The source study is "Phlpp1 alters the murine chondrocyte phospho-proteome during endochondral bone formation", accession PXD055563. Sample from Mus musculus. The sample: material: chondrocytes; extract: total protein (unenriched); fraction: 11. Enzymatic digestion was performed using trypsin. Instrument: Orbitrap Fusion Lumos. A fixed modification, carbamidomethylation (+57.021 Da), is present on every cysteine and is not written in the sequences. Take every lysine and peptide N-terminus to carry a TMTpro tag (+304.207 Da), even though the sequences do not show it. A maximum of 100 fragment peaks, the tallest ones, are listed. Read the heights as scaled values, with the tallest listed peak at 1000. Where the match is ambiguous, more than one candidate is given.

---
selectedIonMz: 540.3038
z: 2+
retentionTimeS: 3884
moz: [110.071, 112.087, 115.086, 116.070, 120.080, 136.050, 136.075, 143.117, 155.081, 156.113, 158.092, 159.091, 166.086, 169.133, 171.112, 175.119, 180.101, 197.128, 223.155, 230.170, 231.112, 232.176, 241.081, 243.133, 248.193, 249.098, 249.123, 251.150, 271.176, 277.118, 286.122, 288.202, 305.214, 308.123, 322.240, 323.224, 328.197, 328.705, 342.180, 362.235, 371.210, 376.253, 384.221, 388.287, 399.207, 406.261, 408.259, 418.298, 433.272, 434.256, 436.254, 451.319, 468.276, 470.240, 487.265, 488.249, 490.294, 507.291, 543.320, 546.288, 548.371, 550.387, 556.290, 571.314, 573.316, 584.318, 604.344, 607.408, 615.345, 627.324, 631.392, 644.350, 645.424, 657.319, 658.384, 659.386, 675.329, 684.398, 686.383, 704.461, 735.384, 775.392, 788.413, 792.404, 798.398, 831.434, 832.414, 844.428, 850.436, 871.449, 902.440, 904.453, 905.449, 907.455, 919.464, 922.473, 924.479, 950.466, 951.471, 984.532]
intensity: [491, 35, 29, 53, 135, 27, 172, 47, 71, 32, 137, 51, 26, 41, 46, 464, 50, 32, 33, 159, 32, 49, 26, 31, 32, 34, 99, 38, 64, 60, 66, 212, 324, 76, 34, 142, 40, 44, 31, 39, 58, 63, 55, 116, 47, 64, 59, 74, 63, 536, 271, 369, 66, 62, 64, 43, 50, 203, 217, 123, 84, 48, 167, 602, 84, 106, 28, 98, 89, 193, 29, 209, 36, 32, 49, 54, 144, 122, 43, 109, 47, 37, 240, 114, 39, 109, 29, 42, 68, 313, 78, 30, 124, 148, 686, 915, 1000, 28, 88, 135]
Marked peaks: y1 at 175.119, y2 at 288.202, y5 at 573.316, y6 at 644.350, b1 at 436.254, b2 at 507.291, b3 at 604.344, b4 at 735.384, b5 at 792.404, y1-NH3 at 158.092, y2-NH3 at 271.176, y3-NH3 at 328.197, y5-NH3 at 556.290, y6-NH3 at 627.324, a1 at 408.259, immonium R-NH3 at 112.087, intact tag at 305.214
Call: MAPMGIR (confident, 98%)
Calculated mass: 1078.5952 Da; Mass error: -2.0 ppm; Share of listed intensity explained: 21%; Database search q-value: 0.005; From protein: Golgi-resident adenosine 3',5'-bisphosphate 3'-phosphatase (Bpnt2, Q80V26); Species: Mus musculus; Residues whose order the peaks leave open: none